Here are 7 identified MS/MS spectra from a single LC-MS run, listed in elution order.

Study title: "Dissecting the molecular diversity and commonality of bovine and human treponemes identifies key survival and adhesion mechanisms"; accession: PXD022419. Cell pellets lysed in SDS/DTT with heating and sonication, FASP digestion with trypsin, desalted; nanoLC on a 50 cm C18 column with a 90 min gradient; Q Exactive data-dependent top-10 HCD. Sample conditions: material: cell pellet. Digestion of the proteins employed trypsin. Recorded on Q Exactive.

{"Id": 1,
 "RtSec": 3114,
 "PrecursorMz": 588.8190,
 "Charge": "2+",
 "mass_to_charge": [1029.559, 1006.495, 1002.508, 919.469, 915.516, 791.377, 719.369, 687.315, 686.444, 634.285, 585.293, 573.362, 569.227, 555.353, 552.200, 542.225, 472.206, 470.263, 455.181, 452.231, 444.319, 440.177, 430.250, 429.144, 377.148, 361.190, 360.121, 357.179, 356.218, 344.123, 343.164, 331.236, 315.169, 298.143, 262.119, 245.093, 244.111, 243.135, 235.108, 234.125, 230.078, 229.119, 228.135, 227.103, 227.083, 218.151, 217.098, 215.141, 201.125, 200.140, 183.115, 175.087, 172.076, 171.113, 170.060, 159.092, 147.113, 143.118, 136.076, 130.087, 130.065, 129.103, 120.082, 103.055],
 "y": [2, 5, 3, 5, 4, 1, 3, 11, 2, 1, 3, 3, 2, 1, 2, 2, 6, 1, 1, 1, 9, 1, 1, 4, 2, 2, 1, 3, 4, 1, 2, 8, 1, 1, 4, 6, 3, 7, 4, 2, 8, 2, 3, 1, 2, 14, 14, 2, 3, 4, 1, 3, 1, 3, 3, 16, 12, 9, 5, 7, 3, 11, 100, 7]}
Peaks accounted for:
- 147.11: y1 +K
- 218.15: y2 +A
- 331.24: y3 +L
- 444.32: y4 +L
- 573.36: y5 +E
- 686.44: y6 +L
- 915.52: y8 +DN
- 1029.56: y9 +N
- 262.12: b2 +FN
- 377.15: b3 +D
- 129.10: y1-18
- 130.09: y1-17
- 200.14: y2-18
- 201.13: y2-17
- 555.35: y5-18
- 244.11: b2-18
- 245.09: b2-17
- 360.12: b3-17
- 234.13: a2
- 215.14: int LE-28
- 228.14: int NL
- 230.08: int ND
- 243.14: int LE
- 343.16: int DNL
- 344.12: int NDN
- 356.22: int LEL
- 357.18: int NLE
- 470.26: int NLEL
- 472.21: int DNLE
- 120.08: Imm-F
What it could be:
1. FNDNLELLAK: firm
Calculated monoisotopic mass: 1175.6186 Da
Precursor mass error: +4.1 ppm
Explained intensity: 65%
Bond coverage: 9 of 9

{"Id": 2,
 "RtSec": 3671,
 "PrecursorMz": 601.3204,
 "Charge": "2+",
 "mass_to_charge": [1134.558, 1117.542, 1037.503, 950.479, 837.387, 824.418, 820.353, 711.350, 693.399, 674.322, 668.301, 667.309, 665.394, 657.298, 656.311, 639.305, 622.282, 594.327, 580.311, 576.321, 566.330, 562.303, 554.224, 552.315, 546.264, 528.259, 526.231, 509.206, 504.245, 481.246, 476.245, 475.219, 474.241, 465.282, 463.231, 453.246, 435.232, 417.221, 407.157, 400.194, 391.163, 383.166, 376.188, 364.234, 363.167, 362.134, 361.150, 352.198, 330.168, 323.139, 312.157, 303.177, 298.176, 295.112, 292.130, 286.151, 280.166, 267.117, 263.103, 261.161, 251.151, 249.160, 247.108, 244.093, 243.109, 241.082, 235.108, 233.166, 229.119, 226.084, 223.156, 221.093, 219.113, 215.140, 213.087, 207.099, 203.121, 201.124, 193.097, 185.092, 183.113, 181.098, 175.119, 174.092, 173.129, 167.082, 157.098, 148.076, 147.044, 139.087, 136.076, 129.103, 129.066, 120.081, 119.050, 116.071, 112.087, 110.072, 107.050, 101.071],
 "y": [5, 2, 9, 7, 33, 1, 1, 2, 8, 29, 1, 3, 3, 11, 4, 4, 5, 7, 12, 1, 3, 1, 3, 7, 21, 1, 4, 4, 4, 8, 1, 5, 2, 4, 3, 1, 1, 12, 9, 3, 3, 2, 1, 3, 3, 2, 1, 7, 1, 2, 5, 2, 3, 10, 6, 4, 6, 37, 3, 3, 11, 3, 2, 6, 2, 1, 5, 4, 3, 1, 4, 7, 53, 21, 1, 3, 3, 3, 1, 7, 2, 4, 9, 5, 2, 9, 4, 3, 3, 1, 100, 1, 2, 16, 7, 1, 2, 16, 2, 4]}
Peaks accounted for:
- 215.14: y2 +PV
- 465.28: y4 +HL
- 295.11: b2 +YM
- 267.12: a2
- 312.16: int VET-18
- 330.17: int VET
- 352.20: int TIH
- 364.23: int IHL
- 110.07: Imm-H
- 136.08: Imm-Y
What it could be:
1. YMVETIHLPV: good
Calculated monoisotopic mass: 1200.6213 Da
Precursor mass error: +4.1 ppm
Explained intensity: 30%
Bond coverage: 3 of 9
Another precursor seems to contribute: YGADFLPSLYQENQR/3 at m/z 600.96, with y1 175.12, b2 221.09, b3 292.13, y2 303.18, b4 407.16, y3 417.22, y4 546.26, b5 554.22, b6 667.31, y5 674.32, y6 837.39, y8 1037.50, y9 1134.56

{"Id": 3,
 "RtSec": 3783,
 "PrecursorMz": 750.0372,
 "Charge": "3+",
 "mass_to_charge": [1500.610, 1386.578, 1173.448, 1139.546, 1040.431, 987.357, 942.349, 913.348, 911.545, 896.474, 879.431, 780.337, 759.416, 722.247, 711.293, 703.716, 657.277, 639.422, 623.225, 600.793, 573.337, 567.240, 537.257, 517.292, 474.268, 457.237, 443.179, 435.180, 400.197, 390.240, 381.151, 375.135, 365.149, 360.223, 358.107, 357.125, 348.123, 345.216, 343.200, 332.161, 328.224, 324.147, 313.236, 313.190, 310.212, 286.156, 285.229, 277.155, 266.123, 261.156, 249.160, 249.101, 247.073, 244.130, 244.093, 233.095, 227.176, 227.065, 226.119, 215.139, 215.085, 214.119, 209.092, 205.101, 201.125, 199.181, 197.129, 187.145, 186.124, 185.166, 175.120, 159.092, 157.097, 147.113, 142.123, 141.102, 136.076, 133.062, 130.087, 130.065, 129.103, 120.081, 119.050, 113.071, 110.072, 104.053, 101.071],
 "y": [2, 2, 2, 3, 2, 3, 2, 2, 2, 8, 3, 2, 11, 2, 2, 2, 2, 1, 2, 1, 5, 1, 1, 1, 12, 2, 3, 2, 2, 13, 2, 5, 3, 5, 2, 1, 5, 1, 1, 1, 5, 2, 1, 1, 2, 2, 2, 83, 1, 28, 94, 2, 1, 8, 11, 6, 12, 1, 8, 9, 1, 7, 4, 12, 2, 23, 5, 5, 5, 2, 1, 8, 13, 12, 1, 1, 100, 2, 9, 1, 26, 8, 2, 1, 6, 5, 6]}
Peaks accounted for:
- 147.11: y1 +K
- 261.16: y2 +N
- 360.22: y3 +V
- 474.27: y4 +N
- 573.34: y5 +V
- 759.42: y6 +W
- 896.47: y7 +H
- 277.16: b2 +IY
- 390.24: b3 +L
- 129.10: y1-18
- 130.09: y1-17
- 244.13: y2-17
- 343.20: y3-17
- 457.24: y4-17
- 249.16: a2
- 186.12: int VN-28
- 187.15: int IT-28
- 197.13: int IT-18
- 199.18: int LI-28
- 205.10: int TM-28
- 214.12: int VN
- 215.09: int TM-18
- 215.14: int IT
- 227.18: int LI
- 233.10: int TM
- 244.09: int DQ
- 247.07: int MD
- 266.12: int QH
- 286.16: int WV
- 310.21: int LIT-18
- 313.19: int VNV
- 324.15: int HW
- 328.22: int LIT
- 348.12: int TMD
- 375.14: int MDQ
- 381.15: int DQH
- 400.20: int WVN
- 537.26: int HWVN
- 101.07: Imm-Q
- 104.05: Imm-M
- 110.07: Imm-H
- 136.08: Imm-Y
- 159.09: Imm-W
What it could be:
1. IYLITMDQMDQHWVNVNK: firm
Calculated monoisotopic mass: 2247.0816 Da
Precursor mass error: +3.6 ppm
Explained intensity: 84%
Bond coverage: 9 of 17

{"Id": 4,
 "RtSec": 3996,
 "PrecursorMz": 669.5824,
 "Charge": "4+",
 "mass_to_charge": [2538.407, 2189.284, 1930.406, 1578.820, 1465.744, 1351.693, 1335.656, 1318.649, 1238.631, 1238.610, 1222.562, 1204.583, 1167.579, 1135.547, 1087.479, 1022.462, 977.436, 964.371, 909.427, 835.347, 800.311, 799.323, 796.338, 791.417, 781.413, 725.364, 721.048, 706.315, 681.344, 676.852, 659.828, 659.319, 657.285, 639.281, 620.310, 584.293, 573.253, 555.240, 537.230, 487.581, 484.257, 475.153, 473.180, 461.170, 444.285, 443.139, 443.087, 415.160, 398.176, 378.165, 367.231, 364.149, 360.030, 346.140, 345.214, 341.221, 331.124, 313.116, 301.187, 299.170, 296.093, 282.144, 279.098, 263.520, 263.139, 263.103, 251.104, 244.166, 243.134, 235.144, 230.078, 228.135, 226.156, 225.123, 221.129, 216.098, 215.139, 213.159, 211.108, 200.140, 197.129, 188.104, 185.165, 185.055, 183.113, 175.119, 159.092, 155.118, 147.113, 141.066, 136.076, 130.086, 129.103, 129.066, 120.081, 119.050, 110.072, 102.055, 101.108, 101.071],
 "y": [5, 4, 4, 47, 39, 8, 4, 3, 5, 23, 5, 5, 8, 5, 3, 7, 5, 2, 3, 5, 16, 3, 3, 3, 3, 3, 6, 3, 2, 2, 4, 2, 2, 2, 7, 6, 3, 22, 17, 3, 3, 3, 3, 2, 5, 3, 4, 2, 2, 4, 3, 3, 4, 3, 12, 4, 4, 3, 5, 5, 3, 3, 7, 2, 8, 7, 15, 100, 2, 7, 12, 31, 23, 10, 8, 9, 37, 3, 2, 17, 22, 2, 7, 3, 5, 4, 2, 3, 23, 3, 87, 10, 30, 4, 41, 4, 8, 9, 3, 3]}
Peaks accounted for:
- 147.11: y1 +K
- 244.17: y2 +P
- 345.21: y3 +T
- 444.29: y4 +V
- 484.26: y8^2
- 1167.58: y10 +AE
- 584.29: y10^2
- 1238.61: y11 +A
- 1351.69: y12 +L
- 1465.74: y13 +N
- 1578.82: y14 +I
- 243.13: b2 +EL
- 573.25: b5 +DNT
- 835.35: b7 +FD
- 129.10: y1-18
- 130.09: y1-17
- 226.16: y2-18
- 225.12: b2-18
- 555.24: b5-18
- 102.06: a1
- 215.14: a2
- 185.17: int VI-28
- 188.10: int NT-28
- 200.14: int IN-28
- 213.16: int VI
- 216.10: int NT
- 228.14: int IN
- 230.08: int DN
- 235.14: int YV-28
- 251.10: int DY-28
- 263.10: int FD
- 263.14: int YV
- 279.10: int DY
- 299.17: int NLA
- 313.12: int DNT-18
- 331.12: int DNT
- 341.22: int INL
- 346.14: int TFD-18
- 364.15: int TFD
- 378.17: int DYV
- 101.11: Imm-K
- 110.07: Imm-H
- 120.08: Imm-F
- 136.08: Imm-Y
What it could be:
1. ELDNTFDYVINLAAEHRDDVTPK: firm
Calculated monoisotopic mass: 2674.2875 Da
Precursor mass error: +4.9 ppm
Explained intensity: 74%
Bond coverage: 13 of 22

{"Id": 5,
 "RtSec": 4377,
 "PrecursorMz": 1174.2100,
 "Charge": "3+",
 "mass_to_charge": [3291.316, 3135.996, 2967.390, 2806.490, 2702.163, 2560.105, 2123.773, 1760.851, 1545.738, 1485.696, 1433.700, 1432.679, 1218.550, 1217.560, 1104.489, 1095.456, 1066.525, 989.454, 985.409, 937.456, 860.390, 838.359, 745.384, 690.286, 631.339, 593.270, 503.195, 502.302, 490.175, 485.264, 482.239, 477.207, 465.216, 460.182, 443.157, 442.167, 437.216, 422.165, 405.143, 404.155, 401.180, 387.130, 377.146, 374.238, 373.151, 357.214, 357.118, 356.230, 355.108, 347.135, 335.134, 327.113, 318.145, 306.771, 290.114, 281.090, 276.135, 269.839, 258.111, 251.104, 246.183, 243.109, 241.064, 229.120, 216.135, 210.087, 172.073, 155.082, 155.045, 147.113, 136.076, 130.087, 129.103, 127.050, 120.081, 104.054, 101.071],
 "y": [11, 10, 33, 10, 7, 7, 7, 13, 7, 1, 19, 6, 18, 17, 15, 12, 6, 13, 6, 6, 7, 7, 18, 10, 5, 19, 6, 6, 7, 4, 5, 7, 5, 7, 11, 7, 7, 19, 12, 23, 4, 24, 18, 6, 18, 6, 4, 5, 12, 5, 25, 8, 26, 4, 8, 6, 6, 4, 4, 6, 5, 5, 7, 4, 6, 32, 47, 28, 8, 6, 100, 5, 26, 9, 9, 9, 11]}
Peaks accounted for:
- 147.11: y1 +K
- 246.18: y2 +V
- 374.24: y3 +Q
- 502.30: y4 +Q
- 631.34: y5 +E
- 745.38: y6 +N
- 989.45: y8 +ED
- 1104.49: y9 +D
- 1217.56: y10 +I
- 1432.68: y12 +SK
- 1760.85: y16
- 172.07: b2 +GN
- 335.13: b3 +Y
- 422.17: b4 +S
- 129.10: y1-18
- 130.09: y1-17
- 356.23: y3-18
- 357.21: y3-17
- 485.26: y4-17
- 155.05: b2-17
- 404.16: b4-18
- 405.14: b4-17
- 155.08: int PG
- 216.14: int SK
- 229.12: int ID
- 243.11: int QN
- 251.10: int YS
- 276.14: int FQ
- 318.15: int PGY
- 373.15: int SMPG
- 465.22: int PGYF
- 503.20: int QNME
- 593.27: int PGYFQ
- 101.07: Imm-Q
- 104.05: Imm-M
- 120.08: Imm-F
- 136.08: Imm-Y
What it could be:
1. GNYSMPGYFQNMEQIGSALSKIDEDNEQQVK: good
Calculated monoisotopic mass: 3519.5922 Da
Precursor mass error: +4.5 ppm
Explained intensity: 59%
Bond coverage: 14 of 30

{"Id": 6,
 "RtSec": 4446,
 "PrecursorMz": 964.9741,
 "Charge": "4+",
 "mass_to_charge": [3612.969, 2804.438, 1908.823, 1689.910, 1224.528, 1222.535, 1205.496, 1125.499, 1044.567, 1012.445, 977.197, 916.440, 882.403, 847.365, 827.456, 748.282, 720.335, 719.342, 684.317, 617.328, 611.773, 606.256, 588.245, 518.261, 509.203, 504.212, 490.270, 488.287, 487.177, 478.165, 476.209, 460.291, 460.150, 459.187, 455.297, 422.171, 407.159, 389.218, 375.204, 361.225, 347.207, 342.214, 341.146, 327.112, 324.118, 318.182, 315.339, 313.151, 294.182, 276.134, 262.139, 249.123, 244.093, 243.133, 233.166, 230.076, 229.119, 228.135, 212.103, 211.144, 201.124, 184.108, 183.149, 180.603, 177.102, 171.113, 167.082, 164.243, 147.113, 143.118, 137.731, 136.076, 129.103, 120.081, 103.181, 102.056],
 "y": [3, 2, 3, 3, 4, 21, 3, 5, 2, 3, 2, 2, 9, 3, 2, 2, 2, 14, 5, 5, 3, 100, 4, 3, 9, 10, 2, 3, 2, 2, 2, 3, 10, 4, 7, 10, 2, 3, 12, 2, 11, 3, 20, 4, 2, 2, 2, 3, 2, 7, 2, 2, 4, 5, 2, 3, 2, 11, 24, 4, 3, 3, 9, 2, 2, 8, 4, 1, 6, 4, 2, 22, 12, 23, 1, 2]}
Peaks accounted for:
- 147.11: y1 +K
- 262.14: y2 +D
- 422.17: y3 +C(+57.02)
- 509.20: y4 +S
- 606.26: y5 +P
- 719.34: y6 +I
- 882.40: y7 +Y
- 1125.50: y9 +NE
- 1222.54: y10 +P
- 611.77: y10^2
- 171.11: b2 +VA
- 228.14: b3 +G
- 375.20: b4 +F
- 488.29: b5 +I
- 617.33: b6 +E
- 827.46: b8 +PI
- 129.10: y1-18
- 588.25: y5-18
- 1205.50: y10-17
- 143.12: a2
- 347.21: a4
- 460.29: a5
- 183.15: int PI-28
- 184.11: int PN-28
- 211.14: int PI
- 212.10: int PN
- 230.08: int DN
- 243.13: int IE
- 244.09: int QD
- 276.13: int AGF
- 318.18: int GFI
- 341.15: int PNE
- 342.21: int KGGV
- 389.22: int AGFI
- 407.16: int QDY
- 460.15: int PSC(+57.02)D
- 504.21: int PNEY
- 684.32: int PITEQD
- 102.06: Imm-E
- 120.08: Imm-F
- 136.08: Imm-Y
What it could be:
1. VAGFIEPITEQDYEFVDNIKGGVIPNEYIPSC(+57.02)DK: good
Calculated monoisotopic mass: 3855.8553 Da
Precursor mass error: +3.1 ppm
Explained intensity: 82%
Bond coverage: 15 of 33

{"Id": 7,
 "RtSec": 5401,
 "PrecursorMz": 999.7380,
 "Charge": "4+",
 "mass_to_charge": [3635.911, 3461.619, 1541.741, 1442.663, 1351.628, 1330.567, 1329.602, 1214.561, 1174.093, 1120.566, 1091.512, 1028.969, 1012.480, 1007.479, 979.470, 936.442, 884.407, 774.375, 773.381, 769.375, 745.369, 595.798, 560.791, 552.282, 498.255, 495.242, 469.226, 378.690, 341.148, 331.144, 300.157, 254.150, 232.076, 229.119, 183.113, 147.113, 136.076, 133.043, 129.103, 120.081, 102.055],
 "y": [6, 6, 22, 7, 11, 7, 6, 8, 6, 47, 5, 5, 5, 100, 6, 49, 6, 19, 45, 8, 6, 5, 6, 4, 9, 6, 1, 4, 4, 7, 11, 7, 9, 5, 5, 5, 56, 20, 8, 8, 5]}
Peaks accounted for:
- 147.11: y1 +K
- 498.26: y4 +YST
- 769.38: y7 +GVD
- 884.41: y8 +D
- 1012.48: y9 +K
- 1214.56: y11 +MA
- 1329.60: y12 +D
- 1442.66: y13 +L
- 1541.74: y14 +V
- 773.38: b7
- 936.44: b8 +Y
- 1007.48: b9 +A
- 1120.57: b10 +L
- 560.79: b10^2
- 1351.63: b12 +C(+57.02)A
- 1028.97: b19^2
- 129.10: y1-18
- 120.08: b2-17^2
- 495.24: b9-18^2
- 552.28: b10-17^2
- 229.12: int VE
- 232.08: int C(+57.02)A
- 300.16: int AVE
- 331.14: int C(+57.02)AV
- 102.06: Imm-E
- 133.04: Imm-C(cam)
- 136.08: Imm-Y
What it could be:
1. RVESATEYALC(+57.02)AVEAGTFTGEIVVLDMAKDGVDYSTK: good
Calculated monoisotopic mass: 3994.9180 Da
Precursor mass error: +1.2 ppm
Explained intensity: 84%
Bond coverage: 15 of 36